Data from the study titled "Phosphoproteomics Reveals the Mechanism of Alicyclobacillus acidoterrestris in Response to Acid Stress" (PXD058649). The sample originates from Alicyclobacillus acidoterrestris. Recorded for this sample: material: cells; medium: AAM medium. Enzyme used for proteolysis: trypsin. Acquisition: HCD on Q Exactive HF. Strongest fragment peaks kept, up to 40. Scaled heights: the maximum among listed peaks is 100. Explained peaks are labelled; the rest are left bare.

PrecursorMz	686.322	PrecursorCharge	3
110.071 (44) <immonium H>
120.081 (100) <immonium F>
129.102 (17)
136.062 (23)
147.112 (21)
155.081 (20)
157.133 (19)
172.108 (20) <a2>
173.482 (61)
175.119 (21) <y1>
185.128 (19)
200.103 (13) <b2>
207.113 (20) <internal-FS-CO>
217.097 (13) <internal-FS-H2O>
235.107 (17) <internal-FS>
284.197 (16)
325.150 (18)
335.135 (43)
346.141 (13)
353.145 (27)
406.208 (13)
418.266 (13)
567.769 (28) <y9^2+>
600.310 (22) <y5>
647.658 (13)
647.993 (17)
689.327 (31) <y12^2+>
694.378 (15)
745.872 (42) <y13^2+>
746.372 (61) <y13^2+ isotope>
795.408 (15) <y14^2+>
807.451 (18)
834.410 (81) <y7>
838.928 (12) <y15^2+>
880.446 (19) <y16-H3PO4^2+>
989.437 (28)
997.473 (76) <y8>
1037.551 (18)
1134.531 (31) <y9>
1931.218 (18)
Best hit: QAT[Phospho]SVLGSVHYFSPEQAR (fair); QATS[Phospho]VLGSVHYFSPEQAR (speculative)
The doubt is over which residue is modified.
Species: Alicyclobacillus acidoterrestris
Observed mass: 2055.944 Da